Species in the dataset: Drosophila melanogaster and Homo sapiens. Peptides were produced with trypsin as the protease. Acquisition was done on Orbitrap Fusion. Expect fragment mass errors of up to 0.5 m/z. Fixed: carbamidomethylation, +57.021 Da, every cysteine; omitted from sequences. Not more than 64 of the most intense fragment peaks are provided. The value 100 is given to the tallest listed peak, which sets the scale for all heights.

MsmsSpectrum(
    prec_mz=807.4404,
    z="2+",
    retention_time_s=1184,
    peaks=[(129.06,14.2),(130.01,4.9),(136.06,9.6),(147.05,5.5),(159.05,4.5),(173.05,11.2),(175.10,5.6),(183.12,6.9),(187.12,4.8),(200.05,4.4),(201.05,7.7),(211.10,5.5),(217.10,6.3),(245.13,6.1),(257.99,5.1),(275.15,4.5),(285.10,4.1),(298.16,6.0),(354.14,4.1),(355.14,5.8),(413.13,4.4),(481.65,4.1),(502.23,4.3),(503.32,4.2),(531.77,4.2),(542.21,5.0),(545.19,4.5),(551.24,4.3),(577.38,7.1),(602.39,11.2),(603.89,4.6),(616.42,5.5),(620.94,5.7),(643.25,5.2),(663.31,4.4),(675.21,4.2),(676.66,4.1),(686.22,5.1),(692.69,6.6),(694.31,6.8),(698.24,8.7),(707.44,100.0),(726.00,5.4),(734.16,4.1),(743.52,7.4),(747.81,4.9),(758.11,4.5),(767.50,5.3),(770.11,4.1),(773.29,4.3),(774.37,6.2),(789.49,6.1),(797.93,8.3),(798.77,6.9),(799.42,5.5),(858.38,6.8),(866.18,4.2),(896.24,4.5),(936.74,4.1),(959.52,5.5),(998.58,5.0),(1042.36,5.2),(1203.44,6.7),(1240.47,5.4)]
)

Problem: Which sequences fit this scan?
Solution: TVPLSDEEIKNLGAK (confidence 99%)

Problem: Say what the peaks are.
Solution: 147.05 y1+, 275.15 y3+, 502.23 y5+, 743.52 y7+, 1203.44 y11+, 602.39 y11++, 707.44 y13++, 298.16 b3+, 129.06 y1-H2O+, 200.05 y2-H2O+, 698.24 y13-H2O++, 183.12 b2-H2O+, 173.05 a2+

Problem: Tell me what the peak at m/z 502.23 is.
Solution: The peak at m/z 502.23 is assigned to y5+, which represents the last 5 residues (NLGAK), charge 1+.